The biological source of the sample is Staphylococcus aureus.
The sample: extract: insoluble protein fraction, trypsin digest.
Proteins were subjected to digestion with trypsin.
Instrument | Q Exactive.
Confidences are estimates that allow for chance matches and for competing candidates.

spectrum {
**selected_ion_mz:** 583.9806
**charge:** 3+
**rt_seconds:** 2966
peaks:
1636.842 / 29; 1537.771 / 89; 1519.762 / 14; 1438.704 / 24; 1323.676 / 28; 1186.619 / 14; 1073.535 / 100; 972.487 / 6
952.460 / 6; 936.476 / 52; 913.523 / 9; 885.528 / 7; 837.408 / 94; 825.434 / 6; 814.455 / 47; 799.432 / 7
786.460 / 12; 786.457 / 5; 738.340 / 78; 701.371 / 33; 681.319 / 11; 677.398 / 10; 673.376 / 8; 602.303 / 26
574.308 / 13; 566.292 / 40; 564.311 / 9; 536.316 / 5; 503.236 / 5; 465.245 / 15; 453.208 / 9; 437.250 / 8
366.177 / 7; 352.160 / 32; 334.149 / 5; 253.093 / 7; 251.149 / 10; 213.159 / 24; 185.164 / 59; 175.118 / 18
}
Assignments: y1 +R 175.118; y3 +YD 453.208; y4 +I 566.292; y5 +D 681.319; y6 +G 738.340; y7 +V 837.408; y8 +V 936.476; y9 +H 1073.535; y10 +L 1186.619; y11 +H 1323.676; y12 +D 1438.704; y13 +V 1537.771; y14 +V 1636.842; b2 +LV 213.159; b5 +VDH 564.311; b6 +L 677.398; b7 +H 814.455; b8 +V 913.523; y13-H2O 1519.762; a2 185.164; a5 536.316; a7 786.460; a8 885.528; int. HL 251.149; int. DH 253.093; int. VDH 352.160; int. DHL 366.177; int. VDHL 465.245; int. DHLH 503.236
Peptide call: LVVDHLHVVGDIYDR - 0.99
Calculated mass: 1748.9210 Da; Explained intensity: 87%; Backbone bonds with an ion: 13 of 14; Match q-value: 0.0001; Source protein: Fructose-1,6-bisphosphatase class 3 (fbp, Q99RB9); Position in protein: 196-210